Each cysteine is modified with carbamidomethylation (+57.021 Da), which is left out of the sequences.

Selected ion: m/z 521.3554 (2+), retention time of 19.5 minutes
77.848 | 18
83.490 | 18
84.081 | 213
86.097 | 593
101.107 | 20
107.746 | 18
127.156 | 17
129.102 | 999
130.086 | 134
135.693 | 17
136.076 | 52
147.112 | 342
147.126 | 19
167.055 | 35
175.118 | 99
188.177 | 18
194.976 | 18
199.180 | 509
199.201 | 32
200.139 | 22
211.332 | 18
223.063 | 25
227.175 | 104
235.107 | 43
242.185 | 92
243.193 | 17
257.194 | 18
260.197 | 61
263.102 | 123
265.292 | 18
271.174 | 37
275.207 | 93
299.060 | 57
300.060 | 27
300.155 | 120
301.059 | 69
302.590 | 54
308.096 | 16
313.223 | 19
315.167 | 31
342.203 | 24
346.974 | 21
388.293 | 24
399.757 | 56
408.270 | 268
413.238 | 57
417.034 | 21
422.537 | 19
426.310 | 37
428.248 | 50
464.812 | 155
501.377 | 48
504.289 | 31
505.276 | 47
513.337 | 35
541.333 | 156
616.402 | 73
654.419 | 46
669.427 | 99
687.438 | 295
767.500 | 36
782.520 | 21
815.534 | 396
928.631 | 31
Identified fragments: {"y1": 147.11, "y2": 275.21, "y3": 388.29, "y4": 501.38, "y5": 616.40, "y6": 687.44, "y7": 815.53, "y7++": 408.27, "y8++": 464.81, "b2": 227.18, "b4": 426.31, "b5": 541.33, "b5++": 271.17, "b6": 654.42, "b7": 767.50, "y1-H2O": 129.10, "y1-NH3": 130.09, "y6-H2O": 669.43, "y7-NH3++": 399.76, "a2": 199.18, "a5": 513.34, "internal KA": 200.14, "internal LK": 242.19, "internal ADL": 300.16, "internal LKA": 313.22, "internal KAD": 315.17, "internal DLL": 342.20, "internal ADLL": 413.24, "internal LKAD": 428.25, "immonium K-NH3": 84.08, "immonium L/I": 86.10, "immonium K": 101.11}
What it could be:
1. LLKADLLKK	99%
Calculated mass: 1040.6958 Da
Precursor error: +0.5 ppm
Bonds covered: 8 of 8
Source protein: Cholesterol oxidase (ASPBRDRAFT_204420, A0A1L9URA2)
Residues: 268-276
Taxon: Aspergillus brasiliensis

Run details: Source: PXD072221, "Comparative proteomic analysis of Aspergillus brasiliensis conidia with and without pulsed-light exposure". This sample is of Aspergillus brasiliensis CBS 101740 origin. Recorded for this sample: strain: CBS 101740; material: conidia; treatment: untreated control; dose: 0 J/cm2. The proteins were cleaved with trypsin. The mass spectrometer used for acquisition was Q Exactive HF.